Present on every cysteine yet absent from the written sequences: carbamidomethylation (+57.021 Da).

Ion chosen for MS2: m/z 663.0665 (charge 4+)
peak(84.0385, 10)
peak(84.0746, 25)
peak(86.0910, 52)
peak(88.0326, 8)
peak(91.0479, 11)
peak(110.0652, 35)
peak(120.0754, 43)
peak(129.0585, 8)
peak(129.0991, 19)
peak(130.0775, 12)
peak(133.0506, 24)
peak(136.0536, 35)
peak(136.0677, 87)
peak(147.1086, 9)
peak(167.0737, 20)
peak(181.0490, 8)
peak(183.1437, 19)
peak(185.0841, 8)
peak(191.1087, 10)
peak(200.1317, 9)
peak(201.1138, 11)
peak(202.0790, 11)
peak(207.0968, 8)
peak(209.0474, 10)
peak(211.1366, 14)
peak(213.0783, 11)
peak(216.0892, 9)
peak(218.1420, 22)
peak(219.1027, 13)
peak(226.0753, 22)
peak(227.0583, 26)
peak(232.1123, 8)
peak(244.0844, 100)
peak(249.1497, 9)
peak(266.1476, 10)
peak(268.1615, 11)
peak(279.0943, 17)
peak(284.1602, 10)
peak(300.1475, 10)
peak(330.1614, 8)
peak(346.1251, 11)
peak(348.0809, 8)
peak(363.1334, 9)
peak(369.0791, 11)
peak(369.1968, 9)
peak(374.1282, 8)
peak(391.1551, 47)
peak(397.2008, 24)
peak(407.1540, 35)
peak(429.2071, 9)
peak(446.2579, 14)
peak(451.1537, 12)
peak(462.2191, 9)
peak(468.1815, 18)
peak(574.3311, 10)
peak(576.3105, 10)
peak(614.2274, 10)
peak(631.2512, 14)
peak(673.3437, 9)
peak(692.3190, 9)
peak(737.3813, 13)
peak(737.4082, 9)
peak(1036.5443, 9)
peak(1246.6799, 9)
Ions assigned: [(446.2579, "y4"), (737.3813, "y6 +YQ"), (369.1968, "y6++"), (1036.5443, "y9 +GEI"), (1246.6799, "y11 +PI"), (391.1551, "b3 +DQF"), (374.1282, "b3-NH3")]
Leading candidate: DQFAPSVYDENHPIGEIYQDIAK
How sure: toss-up
Other candidates: none close
Neutral mass: 2648.237 Da

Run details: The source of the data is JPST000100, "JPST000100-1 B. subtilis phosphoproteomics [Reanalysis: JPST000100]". The sample was sourced from Bacillus subtilis. Conditions of this sample: extract: phosphopeptide enrichment. The sample was digested using trypsin. Acquisition was done on TripleTOF 5600.